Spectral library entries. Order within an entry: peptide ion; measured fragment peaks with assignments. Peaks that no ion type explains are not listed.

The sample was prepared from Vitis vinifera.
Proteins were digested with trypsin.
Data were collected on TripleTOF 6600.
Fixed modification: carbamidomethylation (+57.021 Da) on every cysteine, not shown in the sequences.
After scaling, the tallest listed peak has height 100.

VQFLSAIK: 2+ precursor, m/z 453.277
120.079 4 Imm-F
129.101 3 y(1)-H2O+
130.086 4 y(1)-NH3+
147.112 10 y(1)+
200.140 4 a(2)+
211.108 19 b(2)-NH3+
228.135 45 b(2)+
233.168 3 int(FL-CO)
254.145 2 int(LSA-H2O)
260.194 5 y(2)+
261.156 3 int(FL)
272.162 4 int(LSA)
330.183 3 int(FLS-H2O)
331.233 6 y(3)+
348.193 2 int(FLS)
375.201 6 b(3)+
394.735 12 y(7)-H2O++
403.740 4 y(7)++
418.266 16 y(4)+
419.230 7 int(FLSA)
444.766 3 p-NH3++
531.352 14 y(5)+
660.401 1 y(6)-H2O+
678.419 100 y(6)+
788.466 1 y(7)-H2O+
789.452 14 y(7)-NH3+
806.479 16 y(7)+
Certainty: firm

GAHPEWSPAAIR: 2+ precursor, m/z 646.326
158.092 2 y(1)-NH3+
175.119 2 y(1)+
227.104 2 int(PE)
248.107 32 b(3)-H2O+
266.126 57 b(3)+
527.337 2 y(5)+
614.347 2 y(6)+
800.439 2 y(7)+
929.491 2 y(8)+
1026.533 100 y(9)+
Certainty: good

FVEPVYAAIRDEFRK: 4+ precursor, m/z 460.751
120.080 46 Imm-F
136.076 69 Imm-Y
169.133 11 int(PV-CO)
197.129 4 int(PV)
201.123 3 int(VE-CO)
207.112 5 int(YA-CO)
209.093 6 int(EP-H2O)
219.149 49 a(2)+
225.646 2 y(3)++
227.103 3 int(EP)
229.117 3 int(VE)
235.106 3 int(YA)
247.144 29 b(2)+
308.158 2 int(VEP-H2O)
326.173 4 int(VEP)
360.192 2 int(PVY)
369.208 6 y(9)+++
376.184 13 b(3)+
423.561 13 y(10)+++
425.732 2 y(6)++
450.286 4 y(3)+
473.239 19 b(4)+
482.270 8 y(7)++
488.937 16 y(12)+++
489.265 25 y(12)+++ iso1
517.791 44 y(8)++
544.309 7 y(9)-H2O++
544.796 3 y(9)-NH3++
545.305 3 y(9)-NH3++ iso1
553.310 100 y(9)++
572.307 21 b(5)+
579.321 2 y(4)+
625.835 2 y(10)-H2O++
626.325 3 y(10)-NH3++
634.841 95 y(10)++
684.374 11 y(11)++
732.905 8 y(12)++
735.372 6 b(6)+
Certainty: firm

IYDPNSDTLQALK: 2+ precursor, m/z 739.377
129.102 6 y(1)-H2O+
130.090 6 y(1)-NH3+
136.072 100 Imm-Y
147.115 6 y(1)+
249.158 36 a(2)+
277.151 16 b(2)+
331.230 6 y(3)+
392.178 11 b(3)+
442.276 7 y(4)-NH3+
459.288 11 y(4)+
543.790 11 y(10)++
875.476 23 y(8)+
989.524 21 y(9)+
1086.583 52 y(10)+
1087.600 29 y(10)+ iso1
1201.623 28 y(11)+
Certainty: firm